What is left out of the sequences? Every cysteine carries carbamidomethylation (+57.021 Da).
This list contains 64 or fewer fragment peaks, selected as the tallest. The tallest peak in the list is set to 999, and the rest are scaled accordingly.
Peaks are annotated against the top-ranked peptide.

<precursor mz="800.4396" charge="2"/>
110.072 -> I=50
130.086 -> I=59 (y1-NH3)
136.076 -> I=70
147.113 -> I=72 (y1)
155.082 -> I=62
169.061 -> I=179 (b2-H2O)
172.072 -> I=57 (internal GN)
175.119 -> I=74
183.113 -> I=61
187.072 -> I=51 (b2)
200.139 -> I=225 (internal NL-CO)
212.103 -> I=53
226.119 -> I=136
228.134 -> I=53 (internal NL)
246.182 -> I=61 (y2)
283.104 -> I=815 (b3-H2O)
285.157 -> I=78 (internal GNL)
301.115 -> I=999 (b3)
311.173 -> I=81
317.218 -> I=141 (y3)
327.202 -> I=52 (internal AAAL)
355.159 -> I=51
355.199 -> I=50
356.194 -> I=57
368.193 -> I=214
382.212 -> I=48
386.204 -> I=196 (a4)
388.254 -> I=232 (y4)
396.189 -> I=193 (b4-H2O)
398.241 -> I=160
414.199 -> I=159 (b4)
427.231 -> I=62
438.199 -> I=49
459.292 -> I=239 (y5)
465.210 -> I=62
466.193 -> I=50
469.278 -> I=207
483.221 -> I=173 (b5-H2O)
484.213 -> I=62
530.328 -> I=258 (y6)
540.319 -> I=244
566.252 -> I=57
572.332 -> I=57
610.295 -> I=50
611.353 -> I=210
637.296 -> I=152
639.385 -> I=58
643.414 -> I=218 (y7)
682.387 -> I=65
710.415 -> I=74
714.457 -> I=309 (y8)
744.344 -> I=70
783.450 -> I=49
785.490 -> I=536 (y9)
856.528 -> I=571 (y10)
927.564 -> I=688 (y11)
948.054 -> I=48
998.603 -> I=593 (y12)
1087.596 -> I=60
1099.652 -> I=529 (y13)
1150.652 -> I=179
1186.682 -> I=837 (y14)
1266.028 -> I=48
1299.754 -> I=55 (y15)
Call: EGNLSTAAAAALAAAAVK 0.99
Modifications: none
Protein match: SWI/SNF complex subunit SMARCC2 (SMARCC2, Q8TAQ2)
Position in protein: 855-872
Organism: Homo sapiens
Neutral mass: 1598.865 Da
Order not shown by the fragments: E1-G2

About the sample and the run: Biological source: Homo sapiens. Ion dissociation was performed by HCD.